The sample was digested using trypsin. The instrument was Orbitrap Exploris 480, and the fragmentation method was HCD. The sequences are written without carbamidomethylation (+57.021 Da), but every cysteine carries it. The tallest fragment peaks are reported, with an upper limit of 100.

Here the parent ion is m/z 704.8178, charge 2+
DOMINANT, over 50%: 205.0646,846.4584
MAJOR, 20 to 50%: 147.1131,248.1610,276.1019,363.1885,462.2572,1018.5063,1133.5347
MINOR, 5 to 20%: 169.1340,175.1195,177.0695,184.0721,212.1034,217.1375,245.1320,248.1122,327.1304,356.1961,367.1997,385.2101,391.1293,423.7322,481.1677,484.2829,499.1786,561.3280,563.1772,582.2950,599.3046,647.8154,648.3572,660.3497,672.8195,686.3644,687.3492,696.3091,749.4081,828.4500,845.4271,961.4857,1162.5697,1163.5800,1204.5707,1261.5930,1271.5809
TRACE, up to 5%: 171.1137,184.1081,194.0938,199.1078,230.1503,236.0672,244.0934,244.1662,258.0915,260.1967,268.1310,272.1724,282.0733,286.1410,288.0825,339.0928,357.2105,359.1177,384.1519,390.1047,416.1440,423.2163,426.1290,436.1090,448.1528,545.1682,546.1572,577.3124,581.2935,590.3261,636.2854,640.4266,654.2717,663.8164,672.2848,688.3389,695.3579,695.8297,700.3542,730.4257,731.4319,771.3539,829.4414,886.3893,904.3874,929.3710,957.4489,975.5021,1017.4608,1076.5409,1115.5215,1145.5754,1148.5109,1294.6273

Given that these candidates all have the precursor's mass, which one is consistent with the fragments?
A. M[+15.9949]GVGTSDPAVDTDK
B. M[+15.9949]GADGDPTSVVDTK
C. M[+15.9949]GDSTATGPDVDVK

Candidate B, M[+15.9949]GADGDPTSVVDTK. b and y ions matched: 5 for A, 19 for B and 4 for C.

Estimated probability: 99%
Fragment assignments: y8+ 846.4584; b2+ 205.0646; y2+ 248.1610; b3+ 276.1019; y11+ 1133.5347; y4+ 462.2572; y10+ 1018.5063; y3+ 363.1885; y1+ 147.1131; b3-CH4SO+ 212.1034; b6+ 563.1772; PTSVVD internal 599.3046; a2+ 177.0695; y6+ 648.3572; b6-CH4SO+ 499.1786; b4+ 391.1293; b4-CH4SO+ 327.1304; parent-CH4SO++ 672.8195; y9+ 961.4857; y13+ 1261.5930; y12+ 1204.5707; y8-H2O+ 828.4500; y5+ 561.3280; y8++ 423.7322; PTSV internal 385.2101; y7+ 749.4081; parent-NH3++ 696.3091; b6-H2O+ 545.1682; PT internal 199.1078; y2-H2O+ 230.1503; DGD internal 288.0825; b5-CH4SO+ 384.1519; PTS-H2O internal 268.1310; PTS internal 286.1410; y11-H2O+ 1115.5215; GAD internal 244.0934; ADGD internal 359.1177; b5+ 448.1528; b3-H2O+ 258.0915; PT-CO internal 171.1137; b10-H2O+ 929.3710